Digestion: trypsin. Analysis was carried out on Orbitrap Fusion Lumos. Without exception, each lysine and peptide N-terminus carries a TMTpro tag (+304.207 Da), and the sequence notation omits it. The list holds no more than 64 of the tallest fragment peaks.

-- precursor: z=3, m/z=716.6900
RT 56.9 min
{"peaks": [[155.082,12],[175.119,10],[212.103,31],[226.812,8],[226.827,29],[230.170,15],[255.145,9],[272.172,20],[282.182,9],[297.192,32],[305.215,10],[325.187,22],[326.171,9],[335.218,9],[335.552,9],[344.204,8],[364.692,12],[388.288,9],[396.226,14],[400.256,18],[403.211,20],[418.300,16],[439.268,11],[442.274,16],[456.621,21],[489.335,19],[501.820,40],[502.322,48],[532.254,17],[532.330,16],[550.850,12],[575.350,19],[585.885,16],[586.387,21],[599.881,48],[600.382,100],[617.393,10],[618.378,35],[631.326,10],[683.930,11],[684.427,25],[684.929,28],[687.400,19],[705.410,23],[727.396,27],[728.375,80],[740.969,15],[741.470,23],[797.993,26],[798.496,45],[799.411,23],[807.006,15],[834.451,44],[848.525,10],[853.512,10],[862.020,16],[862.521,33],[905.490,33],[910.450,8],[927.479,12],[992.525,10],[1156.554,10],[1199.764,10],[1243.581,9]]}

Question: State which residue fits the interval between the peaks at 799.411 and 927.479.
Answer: The distance between the peaks is 128.068, which fits the residue mass of glutamine (Q), 128.059.

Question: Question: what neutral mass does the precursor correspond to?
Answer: The calculation (m/z − 1.00728) × 3 returns 2147.048 Da.

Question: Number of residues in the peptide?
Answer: 17 residues.

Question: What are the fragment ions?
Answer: 175.119: y1 +R; 272.172: y2 +P; 403.211: y3 +M; 532.254: y4 +Q(deam); 631.326: y5 +V; 728.375: y6 +P; 364.692: y6^2+; 799.411: y7 +A; 927.479: y8 +Q; 1156.554: y10 +ND; 1243.581: y11 +S; 418.300: b1 +L; 489.335: b2 +A; 618.378: b3 +E; 705.410: b4 +S; 834.451: b5 +E; 905.490: b6 +A; 992.525: b7 +S; 255.145: y2-NH3; 910.450: y8-NH3; 687.400: b4-H2O; 326.171: int(PVQ(deam)); 396.226: int(QAPV); 305.215: tag ion

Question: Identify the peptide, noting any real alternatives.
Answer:
#1 LAESEASNDQAPVQ(deam)MPR, probability 99%

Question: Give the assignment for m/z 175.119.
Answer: Assignment for m/z 175.119: y1, i.e. the last residue (R), charge 1+.